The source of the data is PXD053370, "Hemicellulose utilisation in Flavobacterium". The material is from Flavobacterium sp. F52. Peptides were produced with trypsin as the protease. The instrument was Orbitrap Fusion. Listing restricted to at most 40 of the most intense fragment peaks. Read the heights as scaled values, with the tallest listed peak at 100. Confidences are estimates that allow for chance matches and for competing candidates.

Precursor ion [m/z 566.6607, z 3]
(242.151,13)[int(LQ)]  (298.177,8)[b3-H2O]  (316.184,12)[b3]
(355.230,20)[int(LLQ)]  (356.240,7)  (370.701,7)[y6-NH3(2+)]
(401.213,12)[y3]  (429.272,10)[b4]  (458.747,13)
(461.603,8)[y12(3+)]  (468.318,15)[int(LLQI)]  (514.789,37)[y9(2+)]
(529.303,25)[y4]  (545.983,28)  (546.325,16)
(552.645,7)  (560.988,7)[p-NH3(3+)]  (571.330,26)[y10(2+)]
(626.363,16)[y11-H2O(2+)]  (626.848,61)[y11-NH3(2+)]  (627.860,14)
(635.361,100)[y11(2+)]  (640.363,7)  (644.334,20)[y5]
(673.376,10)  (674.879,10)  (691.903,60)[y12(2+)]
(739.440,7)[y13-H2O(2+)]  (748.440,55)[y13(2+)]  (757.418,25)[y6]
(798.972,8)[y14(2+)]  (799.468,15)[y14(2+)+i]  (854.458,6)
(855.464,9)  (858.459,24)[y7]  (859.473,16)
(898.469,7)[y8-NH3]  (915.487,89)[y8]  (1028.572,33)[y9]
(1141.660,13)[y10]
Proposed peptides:
1. TTLLQILGTLDKPER [99%]
PTMs: none
Monoisotopic mass: 1696.9723 Da
Cleavages seen: 12 of 14
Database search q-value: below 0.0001
Stretches of unproven order: P13-R15